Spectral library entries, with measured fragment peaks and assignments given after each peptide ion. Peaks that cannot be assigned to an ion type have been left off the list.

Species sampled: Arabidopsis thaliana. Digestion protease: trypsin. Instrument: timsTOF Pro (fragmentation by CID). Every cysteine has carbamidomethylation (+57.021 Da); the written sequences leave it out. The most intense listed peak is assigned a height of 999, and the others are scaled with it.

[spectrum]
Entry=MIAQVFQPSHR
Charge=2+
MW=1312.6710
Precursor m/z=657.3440
peak_mz	I	assignment
299.176	45	internal-AQV
444.239	141	b4
446.244	83	internal-AQVF
479.240	58	y4-NH3
496.271	556	y4
526.273	75	b5-NH3
543.305	249	b5
624.330	318	y5
690.378	52	b6
771.398	999	y6
870.471	749	y7
981.503	110	y8-NH3
998.533	275	y8
1069.569	774	y9
Match confidence: high, 99%

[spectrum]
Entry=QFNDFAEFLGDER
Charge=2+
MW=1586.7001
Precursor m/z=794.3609
peak_mz	I	assignment
373.150	136	b3-NH3
476.220	514	y4
477.216	340	a4
488.180	227	b4-NH3
505.204	197	b4
589.303	901	y5
635.258	632	b5-NH3
706.296	224	b6-NH3
730.334	166	y12++
736.367	514	y6
865.416	999	y7
936.457	825	y8
1083.531	502	y9
1198.537	218	y10
1587.726	953	precursor
Match confidence: high, 99%